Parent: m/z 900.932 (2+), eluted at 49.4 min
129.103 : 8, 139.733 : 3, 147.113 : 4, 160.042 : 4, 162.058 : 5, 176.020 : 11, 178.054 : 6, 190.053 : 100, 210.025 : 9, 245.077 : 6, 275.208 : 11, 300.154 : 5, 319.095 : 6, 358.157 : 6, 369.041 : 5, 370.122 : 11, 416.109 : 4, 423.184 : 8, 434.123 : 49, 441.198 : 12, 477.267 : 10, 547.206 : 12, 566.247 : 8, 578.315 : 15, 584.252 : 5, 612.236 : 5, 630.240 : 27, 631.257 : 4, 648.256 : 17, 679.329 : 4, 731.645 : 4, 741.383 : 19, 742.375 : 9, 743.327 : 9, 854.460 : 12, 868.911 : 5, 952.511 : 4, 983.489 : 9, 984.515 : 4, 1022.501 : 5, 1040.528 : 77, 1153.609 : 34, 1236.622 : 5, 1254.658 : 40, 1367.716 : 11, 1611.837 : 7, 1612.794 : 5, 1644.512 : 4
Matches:
- (ac)-M(ox)EDLTIGEIYTSDKK (99%)
Molecular formula: C77H125N17O30S
Theoretical neutral mass: 1799.8499 Da
Share of listed intensity explained: 75%
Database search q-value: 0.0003
Observed mass: 1799.849 Da
Assigned peaks:
129.10 → y1-H2O
147.11 → y1
162.06 → a1
190.05 → b1
245.08 → ED internal
275.21 → y2
300.15 → IGE internal
319.10 → b2
370.12 → b3-CH4SO
416.11 → b3-H2O
434.12 → b3
477.27 → y4
547.21 → b4
578.32 → y5
584.25 → b5-CH4SO
630.24 → b5-H2O
648.26 → b5
741.38 → y6
743.33 → b6-H2O
854.46 → y7
1040.53 → y9
1153.61 → y10
1254.66 → y11

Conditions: Cleavage enzyme: trypsin. Fragment spectra were generated by HCD and measured on Q Exactive.